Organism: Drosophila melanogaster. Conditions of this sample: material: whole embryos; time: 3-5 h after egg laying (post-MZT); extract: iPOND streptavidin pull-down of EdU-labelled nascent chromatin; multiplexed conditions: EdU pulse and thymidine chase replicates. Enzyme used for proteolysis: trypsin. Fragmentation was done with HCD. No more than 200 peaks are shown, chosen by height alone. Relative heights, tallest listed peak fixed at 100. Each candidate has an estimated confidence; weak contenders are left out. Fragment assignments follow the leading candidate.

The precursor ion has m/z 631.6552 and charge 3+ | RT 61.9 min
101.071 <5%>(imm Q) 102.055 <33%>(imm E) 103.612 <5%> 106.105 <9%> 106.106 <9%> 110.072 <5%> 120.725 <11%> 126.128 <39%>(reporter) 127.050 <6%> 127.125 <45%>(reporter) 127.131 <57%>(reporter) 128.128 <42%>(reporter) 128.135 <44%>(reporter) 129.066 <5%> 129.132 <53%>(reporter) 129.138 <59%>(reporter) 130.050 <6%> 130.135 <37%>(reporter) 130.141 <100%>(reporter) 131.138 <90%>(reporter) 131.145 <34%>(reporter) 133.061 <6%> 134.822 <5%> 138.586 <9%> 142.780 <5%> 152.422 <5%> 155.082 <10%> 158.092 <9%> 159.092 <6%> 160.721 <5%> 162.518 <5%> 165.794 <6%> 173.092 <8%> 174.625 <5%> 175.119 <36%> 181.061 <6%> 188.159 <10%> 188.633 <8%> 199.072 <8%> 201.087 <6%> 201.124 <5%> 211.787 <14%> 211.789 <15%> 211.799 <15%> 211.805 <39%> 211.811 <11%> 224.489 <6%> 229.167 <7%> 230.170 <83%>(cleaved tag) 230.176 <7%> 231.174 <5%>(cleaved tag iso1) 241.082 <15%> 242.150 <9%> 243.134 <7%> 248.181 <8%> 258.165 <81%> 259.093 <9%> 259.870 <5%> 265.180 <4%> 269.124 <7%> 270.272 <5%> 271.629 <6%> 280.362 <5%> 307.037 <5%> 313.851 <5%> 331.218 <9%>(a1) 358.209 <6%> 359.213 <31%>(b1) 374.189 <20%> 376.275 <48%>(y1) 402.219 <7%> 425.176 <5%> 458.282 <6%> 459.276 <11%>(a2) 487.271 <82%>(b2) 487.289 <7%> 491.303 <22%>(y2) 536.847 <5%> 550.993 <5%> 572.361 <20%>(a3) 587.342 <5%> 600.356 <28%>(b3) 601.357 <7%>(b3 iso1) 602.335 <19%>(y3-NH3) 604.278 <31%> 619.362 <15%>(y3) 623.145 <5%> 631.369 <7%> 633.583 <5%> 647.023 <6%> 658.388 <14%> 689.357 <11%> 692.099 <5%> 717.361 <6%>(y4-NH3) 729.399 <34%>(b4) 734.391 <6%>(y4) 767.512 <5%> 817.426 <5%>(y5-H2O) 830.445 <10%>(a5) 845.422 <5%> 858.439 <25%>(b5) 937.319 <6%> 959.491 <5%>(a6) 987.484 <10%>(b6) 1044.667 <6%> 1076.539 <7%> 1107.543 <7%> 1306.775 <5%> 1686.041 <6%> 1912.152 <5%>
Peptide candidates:
- [+229.1629]-EQIEEEATDQDK[+229.1629], probability 0.99
Precursor mass error: +1.1 ppm
Intensity explained: 61%
Backbone bonds with an ion: 10 of 11
From protein: RNA helicase aquarius (salsa, Q7KSN8)
Measured neutral mass: 1891.944 Da